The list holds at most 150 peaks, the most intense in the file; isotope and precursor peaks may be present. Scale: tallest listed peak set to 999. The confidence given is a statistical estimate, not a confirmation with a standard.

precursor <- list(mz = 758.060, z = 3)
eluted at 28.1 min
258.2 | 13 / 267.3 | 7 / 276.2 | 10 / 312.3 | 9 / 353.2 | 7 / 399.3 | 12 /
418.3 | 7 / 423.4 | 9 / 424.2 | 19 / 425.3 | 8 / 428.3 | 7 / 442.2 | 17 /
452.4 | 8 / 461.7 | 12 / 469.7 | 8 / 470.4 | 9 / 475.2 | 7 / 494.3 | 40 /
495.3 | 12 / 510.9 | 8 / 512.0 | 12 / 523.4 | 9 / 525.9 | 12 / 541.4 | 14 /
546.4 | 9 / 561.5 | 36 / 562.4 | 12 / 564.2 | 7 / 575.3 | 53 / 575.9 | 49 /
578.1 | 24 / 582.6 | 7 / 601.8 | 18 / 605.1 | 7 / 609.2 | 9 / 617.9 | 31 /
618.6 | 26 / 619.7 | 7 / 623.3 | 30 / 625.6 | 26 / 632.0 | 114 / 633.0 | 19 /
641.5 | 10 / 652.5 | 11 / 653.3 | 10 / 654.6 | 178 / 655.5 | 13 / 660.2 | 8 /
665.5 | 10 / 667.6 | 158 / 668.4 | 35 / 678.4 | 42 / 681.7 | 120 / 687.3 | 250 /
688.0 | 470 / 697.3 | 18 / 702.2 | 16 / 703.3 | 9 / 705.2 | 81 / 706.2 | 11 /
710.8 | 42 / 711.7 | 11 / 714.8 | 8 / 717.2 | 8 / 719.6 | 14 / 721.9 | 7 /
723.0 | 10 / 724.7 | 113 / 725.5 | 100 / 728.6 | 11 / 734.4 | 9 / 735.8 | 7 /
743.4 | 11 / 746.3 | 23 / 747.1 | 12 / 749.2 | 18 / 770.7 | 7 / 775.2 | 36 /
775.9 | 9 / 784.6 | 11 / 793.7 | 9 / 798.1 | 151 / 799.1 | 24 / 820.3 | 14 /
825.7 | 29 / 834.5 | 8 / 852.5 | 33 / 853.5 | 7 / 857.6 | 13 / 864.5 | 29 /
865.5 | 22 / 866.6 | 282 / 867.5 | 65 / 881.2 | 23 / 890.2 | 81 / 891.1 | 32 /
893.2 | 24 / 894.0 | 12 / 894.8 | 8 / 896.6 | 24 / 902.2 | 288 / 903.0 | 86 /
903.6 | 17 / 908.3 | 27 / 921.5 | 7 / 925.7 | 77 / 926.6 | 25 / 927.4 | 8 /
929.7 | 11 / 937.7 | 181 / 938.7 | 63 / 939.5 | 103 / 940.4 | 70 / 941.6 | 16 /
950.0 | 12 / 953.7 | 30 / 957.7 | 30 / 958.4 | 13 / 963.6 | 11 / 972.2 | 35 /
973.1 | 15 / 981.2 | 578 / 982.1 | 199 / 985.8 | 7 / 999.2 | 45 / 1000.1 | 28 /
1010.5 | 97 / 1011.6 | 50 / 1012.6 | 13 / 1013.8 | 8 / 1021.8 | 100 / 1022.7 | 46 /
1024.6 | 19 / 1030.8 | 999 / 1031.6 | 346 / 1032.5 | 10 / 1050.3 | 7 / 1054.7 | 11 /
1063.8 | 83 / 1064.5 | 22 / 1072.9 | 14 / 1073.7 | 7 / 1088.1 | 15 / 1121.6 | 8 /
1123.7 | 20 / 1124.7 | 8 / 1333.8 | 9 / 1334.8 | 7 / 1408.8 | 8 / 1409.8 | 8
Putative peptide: VIVSAAHADRELASQTEAFEK, confident
Elemental formula: C98H158N28O34
Theoretical neutral mass: 2271.1495 Da
Explained intensity: 59%
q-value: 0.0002
Protein: UPF0603 protein Rv2345 (Rv2345, P9WFJ5)
Location: 292-312
Protein's organism: Mycobacterium tuberculosis
Observed mass: 2271.158 Da
Order not shown by the fragments: V1-I2, A8-D9, R10-E11
Annotation:
494.3	y4
495.3	y4 13C
575.3	b11^2+
623.3	y5
632.0	b12^2+
654.6	y18^3+
667.6	b13^2+
678.4	b7
681.7	y19-H2O^3+ or y19-NH3^3+
687.3	y19^3+
705.2	y12^2+
775.2	b15^2+
798.1	y14^2+
825.7	b16^2+
852.5	y7
853.5	y7 13C
864.5	b9
866.6	y15^2+
890.2	b17^2+
902.2	y16^2+
925.7	b18^2+
937.7	y17^2+
939.5	y8
940.4	y8 13C
981.2	y18^2+
999.2	b19^2+
1010.5	y9
1011.6	y9 13C
1021.8	y19-H2O^2+
1030.8	y19^2+
1063.8	b20^2+
1123.7	y10
1124.7	y10 13C

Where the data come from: Sampled organism(s): Mycobacterium tuberculosis variant bovis BCG. Conditions of this sample: strain: BCG; material: membrane vesicles; extract: SDS-PAGE in-gel tryptic digest. The proteins had been digested by trypsin. The instrument in this experiment was LTQ Orbitrap Velos Pro. Fragment masses are of low resolution, good to about 0.5 m/z.